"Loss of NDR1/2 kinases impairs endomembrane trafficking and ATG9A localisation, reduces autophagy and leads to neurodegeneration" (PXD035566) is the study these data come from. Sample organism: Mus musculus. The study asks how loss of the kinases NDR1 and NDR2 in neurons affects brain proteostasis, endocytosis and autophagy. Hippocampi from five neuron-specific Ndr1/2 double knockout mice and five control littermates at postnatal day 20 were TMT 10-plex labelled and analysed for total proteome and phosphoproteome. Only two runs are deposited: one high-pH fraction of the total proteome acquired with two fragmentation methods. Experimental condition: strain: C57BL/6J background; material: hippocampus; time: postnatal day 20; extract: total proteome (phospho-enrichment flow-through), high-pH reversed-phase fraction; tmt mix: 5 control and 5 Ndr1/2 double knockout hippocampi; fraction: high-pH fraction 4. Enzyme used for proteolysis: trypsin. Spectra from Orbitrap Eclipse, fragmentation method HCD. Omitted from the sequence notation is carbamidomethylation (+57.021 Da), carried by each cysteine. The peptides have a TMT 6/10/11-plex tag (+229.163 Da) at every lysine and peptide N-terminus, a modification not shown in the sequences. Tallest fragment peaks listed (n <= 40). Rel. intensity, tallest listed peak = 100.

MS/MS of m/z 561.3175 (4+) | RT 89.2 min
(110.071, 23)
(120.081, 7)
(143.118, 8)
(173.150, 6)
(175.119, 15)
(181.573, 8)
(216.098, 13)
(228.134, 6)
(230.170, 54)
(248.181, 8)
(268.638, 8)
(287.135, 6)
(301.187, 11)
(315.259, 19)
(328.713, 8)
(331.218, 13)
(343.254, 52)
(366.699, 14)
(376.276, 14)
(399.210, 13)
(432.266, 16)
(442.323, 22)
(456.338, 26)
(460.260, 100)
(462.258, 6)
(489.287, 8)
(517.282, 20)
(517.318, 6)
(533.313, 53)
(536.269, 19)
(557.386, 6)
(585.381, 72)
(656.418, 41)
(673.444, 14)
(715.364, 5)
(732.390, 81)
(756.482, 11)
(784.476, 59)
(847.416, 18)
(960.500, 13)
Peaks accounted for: 175.119 [y1], 399.210 [y3], 536.269 [y4], 268.638 [y4(2+)], 732.390 [y6], 366.699 [y6(2+)], 847.416 [y7], 960.500 [y8], 343.254 [b1], 456.338 [b2], 585.381 [b3], 656.418 [b4], 784.476 [b5], 715.364 [y6-NH3], 315.259 [a1], 557.386 [a3], 756.482 [a5], 216.098 [internal-TGG], 228.134 [internal-QV], 287.135 [internal-ATGG], 110.071 [imm. H], 230.170 [intact tag]
Match: LLEAQVATGGIIDPVHSHR
Certainty: 85%
Other candidates: LLEAQIATGGVIDPVHSHR (confidence 10%)
Elemental formula: C96[13C]4H165N28[15N]O29; Monoisotopic mass: 2241.2433 Da; Precursor mass error: -1.1 ppm; Species: Mus musculus; Measured neutral mass: 2241.241 Da